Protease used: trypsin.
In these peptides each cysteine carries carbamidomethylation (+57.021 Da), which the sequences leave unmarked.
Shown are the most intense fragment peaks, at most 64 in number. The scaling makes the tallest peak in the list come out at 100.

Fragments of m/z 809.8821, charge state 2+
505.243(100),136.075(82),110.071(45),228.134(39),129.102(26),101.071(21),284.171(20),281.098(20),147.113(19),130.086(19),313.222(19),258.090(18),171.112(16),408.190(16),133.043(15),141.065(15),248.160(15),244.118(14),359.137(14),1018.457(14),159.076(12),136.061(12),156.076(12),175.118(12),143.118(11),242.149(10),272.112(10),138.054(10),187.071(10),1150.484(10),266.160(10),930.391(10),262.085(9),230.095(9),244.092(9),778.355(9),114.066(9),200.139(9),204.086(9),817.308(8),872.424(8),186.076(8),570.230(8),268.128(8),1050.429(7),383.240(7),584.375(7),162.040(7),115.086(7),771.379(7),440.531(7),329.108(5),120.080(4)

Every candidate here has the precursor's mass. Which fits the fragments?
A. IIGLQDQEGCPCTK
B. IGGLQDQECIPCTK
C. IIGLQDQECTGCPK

(B)

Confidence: confident
Interpreted peaks: 505.243 [y4+]; 228.134 [b3+]; 129.102 [y1-H2O+]; 101.071 [Imm-Q]; 147.113 [y1+]; 130.086 [y1-NH3+]; 171.112 [b2+]; 408.190 [y3+]; 133.043 [Imm-C(cam)]; 248.160 [y2+]; 359.137 [internal-PCT]; 143.118 [a2+]; 1150.484 [y9+]; 778.355 [y6+]; 200.139 [a3+]